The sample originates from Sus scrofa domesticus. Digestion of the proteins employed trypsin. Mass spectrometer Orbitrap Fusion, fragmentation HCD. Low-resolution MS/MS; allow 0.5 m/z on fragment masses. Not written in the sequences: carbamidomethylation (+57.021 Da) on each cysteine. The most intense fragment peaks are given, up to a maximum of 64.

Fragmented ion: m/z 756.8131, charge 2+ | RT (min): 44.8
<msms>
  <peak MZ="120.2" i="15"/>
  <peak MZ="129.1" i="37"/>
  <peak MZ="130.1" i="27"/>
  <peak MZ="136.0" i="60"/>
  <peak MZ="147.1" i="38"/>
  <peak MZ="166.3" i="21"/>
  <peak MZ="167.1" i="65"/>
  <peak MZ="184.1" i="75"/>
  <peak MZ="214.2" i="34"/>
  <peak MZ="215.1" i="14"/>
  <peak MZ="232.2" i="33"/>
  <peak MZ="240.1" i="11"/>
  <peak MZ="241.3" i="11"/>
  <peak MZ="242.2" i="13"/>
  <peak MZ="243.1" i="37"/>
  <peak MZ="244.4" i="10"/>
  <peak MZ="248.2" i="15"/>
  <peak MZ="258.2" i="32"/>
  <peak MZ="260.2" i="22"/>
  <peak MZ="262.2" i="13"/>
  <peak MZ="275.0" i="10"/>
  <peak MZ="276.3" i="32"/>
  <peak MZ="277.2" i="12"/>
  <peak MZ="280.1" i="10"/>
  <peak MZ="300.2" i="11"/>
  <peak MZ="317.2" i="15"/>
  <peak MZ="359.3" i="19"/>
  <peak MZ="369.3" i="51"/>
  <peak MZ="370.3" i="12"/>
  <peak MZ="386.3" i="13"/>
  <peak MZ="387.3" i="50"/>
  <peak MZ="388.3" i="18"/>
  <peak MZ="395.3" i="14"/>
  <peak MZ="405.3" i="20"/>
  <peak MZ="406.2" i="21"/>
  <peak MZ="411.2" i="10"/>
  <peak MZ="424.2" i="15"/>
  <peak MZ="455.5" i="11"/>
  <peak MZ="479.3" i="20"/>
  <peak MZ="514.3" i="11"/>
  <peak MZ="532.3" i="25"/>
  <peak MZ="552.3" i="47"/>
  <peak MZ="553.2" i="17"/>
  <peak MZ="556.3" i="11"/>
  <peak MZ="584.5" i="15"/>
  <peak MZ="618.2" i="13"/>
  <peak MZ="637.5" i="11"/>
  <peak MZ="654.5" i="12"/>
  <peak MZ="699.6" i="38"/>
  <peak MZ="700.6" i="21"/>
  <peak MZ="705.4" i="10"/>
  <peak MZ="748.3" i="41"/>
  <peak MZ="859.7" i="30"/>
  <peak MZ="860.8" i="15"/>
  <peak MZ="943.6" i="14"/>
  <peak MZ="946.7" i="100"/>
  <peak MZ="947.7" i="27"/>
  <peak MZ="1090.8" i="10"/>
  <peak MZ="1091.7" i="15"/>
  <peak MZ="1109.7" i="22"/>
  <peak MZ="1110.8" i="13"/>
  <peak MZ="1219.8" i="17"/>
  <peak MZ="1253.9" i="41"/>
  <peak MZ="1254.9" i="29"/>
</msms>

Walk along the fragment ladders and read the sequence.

Neutral precursor mass: 1511.612 Da, from m/z 756.8131 at charge 2+.

y ladder as read from the C-terminus, with water plus a proton (19.018) as the base:
y1 147.1: +128.1 = K/Q
y2 276.3: +129.2 = E
y3 405.3: +129.0 = E
y4 552.3: +147.0 = F
y5 699.6: +147.3 = F
y6 859.7: +160.1 = C(+57.02)
y7 946.7: +87.0 = S
y8 1109.7: +163.0 = Y
y10 1253.9: +144.2 = maybe G + S; order not shown
Subtract the last y ion from the whole peptide (MH+): 258.7 = maybe C(+57.02) + V, or K/Q + M; order not shown

Series: b; read from: N-terminus; start: a proton (1.007):
b2 260.2: +259.2 = maybe C(+57.02) + V, or K/Q + M; order not shown
b3 317.2: +57.0 = G
b 654.5: +337.3 = residues not identified by this step

b 317.2 plus y 1109.7 differs from the neutral mass plus two protons by 86.7 = S

So far the sequence reads [gap 259.2]GSYSCFFEE(K/Q), with masses in place of the unread parts.

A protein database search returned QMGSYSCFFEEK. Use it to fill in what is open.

259.2 Da is QM, whose residues add up to 259.099.
The whole peptide comes to 1511.606 Da, against 1511.612 measured.

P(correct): 0.99
Marked peaks: 120.2 = immonium F | 136.0 = immonium Y | 147.1 = y1 | 232.2 = a2 | 242.2 = b2-H2O | 260.2 = b2 | 276.3 = y2 | 300.2 = b3-NH3 | 317.2 = b3 | 386.3 = b4-H2O | 387.3 = b4-NH3 | 388.3 = b4-NH3 13C | 405.3 = y3 | 552.3 = y4 | 553.2 = y4 13C | 637.5 = b6-NH3 | 654.5 = b6 | 699.6 = y5 | 700.6 = y5 13C | 748.3 = parent-H2O²⁺ | 859.7 = y6 | 860.8 = y6 13C | 943.6 = b8-H2O | 946.7 = y7 | 947.7 = y7 13C | 1091.7 = b9-NH3 or y8-H2O | 1109.7 = y8 | 1110.8 = y8 13C | 1253.9 = y10 | 1254.9 = y10 13C